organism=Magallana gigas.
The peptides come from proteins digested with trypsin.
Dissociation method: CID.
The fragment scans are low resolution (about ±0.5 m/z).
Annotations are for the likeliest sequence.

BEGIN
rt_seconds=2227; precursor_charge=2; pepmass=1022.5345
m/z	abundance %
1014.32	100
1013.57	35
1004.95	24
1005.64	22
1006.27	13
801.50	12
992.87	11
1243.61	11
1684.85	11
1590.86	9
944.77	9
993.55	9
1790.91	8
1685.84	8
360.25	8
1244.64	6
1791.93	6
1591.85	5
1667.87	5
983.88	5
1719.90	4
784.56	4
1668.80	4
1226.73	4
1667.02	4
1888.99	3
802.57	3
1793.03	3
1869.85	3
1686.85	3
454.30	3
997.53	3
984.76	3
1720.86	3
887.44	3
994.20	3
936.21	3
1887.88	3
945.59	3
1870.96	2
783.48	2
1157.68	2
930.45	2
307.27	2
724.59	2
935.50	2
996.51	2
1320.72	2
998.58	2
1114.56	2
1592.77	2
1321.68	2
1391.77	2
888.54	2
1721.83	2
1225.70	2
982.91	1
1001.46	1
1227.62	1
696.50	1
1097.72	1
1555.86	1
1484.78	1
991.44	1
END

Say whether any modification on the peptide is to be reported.
No modifications to list.

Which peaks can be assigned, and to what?
y3 +GQR 360.25, y7 801.50, y8 +E 930.45, y10 +KV 1157.68, y14 1590.86, y15 +E 1719.90, y16 +A 1790.91, y17 +P 1887.88, y17 2+ 944.77, b4 454.30, b7 +AQA 724.59, b8 +Y 887.44, b10 +KV 1114.56, b11 +E 1243.61, b13 +QL 1484.78, b14 +A 1555.86, b15 +E 1684.85, y7-H2O 783.48, y7-NH3 784.56, b3-H2O 307.27, b9-H2O 997.53, b11-H2O 1225.70, b11-NH3 1226.73, b15-H2O 1667.02, b15-NH3 1667.87, parent-H2O 2+ 1013.57, y7 13C 802.57, b8 13C 888.54, b11-NH3 13C 1227.62, b11 13C 1244.64, y14 13C 1591.85, b15-NH3 13C 1668.80, b15 13C 1685.84, y15 13C 1720.86, y16 13C 1791.93, y17 13C 1888.99

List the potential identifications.
RPAEAQAYKVEQLAEGQR
ID confidence: very strong

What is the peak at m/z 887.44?
That's b8 at m/z 887.44, in other words the first 8 residues (RPAEAQAY), charge 1+.